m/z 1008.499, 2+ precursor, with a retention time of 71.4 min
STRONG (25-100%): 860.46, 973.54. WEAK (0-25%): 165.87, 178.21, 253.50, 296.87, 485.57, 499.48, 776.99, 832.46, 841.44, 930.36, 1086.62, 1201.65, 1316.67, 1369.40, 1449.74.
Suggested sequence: VADGEDLDDLLPEAFAVAR
Estimated confidence: 0.90
PTMs: none; Matched intensity: 67%; Bond coverage: 5 of 18; Protein: Protein translocase subunit SecA 1 (secA1, P71533); Organism: Mycolicibacterium smegmatis; Precursor neutral mass: 2014.983 Da; Residues whose order the peaks leave open: V1-L7, P12-R19
Ions assigned:
* 860.46 = y8
* 930.36 = b9
* 973.54 = y9
* 1086.62 = y10
* 1201.65 = y11
* 1316.67 = y12

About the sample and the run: Material from Mycolicibacterium smegmatis was analysed. The sample was digested using trypsin. Mass spectrometer: Orbitrap Fusion Lumos. Fragmentation method: HCD.